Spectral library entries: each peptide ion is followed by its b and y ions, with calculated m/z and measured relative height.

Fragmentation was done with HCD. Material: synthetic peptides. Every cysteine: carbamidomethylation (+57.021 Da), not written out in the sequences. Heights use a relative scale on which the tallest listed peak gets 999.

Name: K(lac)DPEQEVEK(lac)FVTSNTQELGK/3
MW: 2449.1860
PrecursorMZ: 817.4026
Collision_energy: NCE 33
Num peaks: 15
147.1128 420 y1
204.1343 314 y2
316.1503 302 b2
317.2183 230 y3
446.2609 202 y4
670.3043 215 b5
789.4101 350 y7
799.3469 383 b6
876.4421 555 y8
898.4153 382 b7
977.4898 999 y9
1027.4579 719 b8
1076.5582 727 y10
1223.6266 339 y11
1227.5740 340 b9

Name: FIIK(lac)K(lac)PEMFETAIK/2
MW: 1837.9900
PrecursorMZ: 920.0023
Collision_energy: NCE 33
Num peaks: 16
147.1128 169 y1
260.1969 45 y2
261.1598 460 b2
331.2340 47 y3
374.2438 112 b3
432.2816 91 y4
561.3243 47 y5
574.3599 88 b4
633.3259 43 y10++
708.3926 77 y6
774.4760 38 b5
839.4332 61 y7
1065.5286 999 y9
1265.6447 478 y10
1465.7607 146 y11
1578.8447 64 y12

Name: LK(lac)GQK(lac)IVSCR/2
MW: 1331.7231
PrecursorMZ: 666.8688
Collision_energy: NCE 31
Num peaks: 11
175.1190 851 y1
314.2074 999 b2
371.2289 220 b3
499.2875 113 b4
510.2688 63 y8++
699.4036 91 b5
812.4876 6 b6
834.4502 19 y6
911.5560 24 b7
962.5088 14 y7
1019.5302 296 y8

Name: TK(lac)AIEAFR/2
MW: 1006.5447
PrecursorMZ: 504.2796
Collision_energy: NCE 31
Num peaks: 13
175.1190 110 y1
302.1711 234 b2
318.1792 6 y5++
322.1874 10 y2
343.6896 2 b6++
373.2082 186 b3
393.2245 101 y3
453.7558 70 y7++
522.2671 154 y4
635.3511 273 y5
686.3719 1 b6
706.3882 999 y6
906.5043 53 y7

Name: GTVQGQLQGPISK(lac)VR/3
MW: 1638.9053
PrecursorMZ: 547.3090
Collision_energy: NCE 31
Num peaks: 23
159.0764 295 b2
175.1190 571 y1
258.1448 186 b3
274.1874 197 y2
281.1714 67 y4++
386.2398 546 y6++
414.7505 37 y7++
443.2249 149 b5
474.3035 64 y3
561.3355 626 y4
571.2834 139 b6
674.4196 220 y5
684.3675 118 b7
733.4041 35 b14++
741.4254 20 y13++
771.4723 420 y6
812.4261 8 b8
828.4938 999 y7
869.4476 48 b9
956.5524 210 y8
1069.6365 13 y9
1079.5844 7 b11
1366.7325 28 b13

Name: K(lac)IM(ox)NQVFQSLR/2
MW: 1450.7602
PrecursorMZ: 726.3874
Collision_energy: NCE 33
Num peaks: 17
175.1190 407 y1
288.2030 89 y2
314.2074 445 b2
375.2350 373 y3
439.2481 32 y7++
461.2428 186 b3
503.2936 296 y4
575.2858 131 b4
639.3315 32 b10++
650.3621 999 y5
703.3444 94 b5
749.4304 594 y6
802.4128 72 b6
877.4890 362 y7
991.5320 826 y8
1138.5674 765 y9
1251.6514 125 y10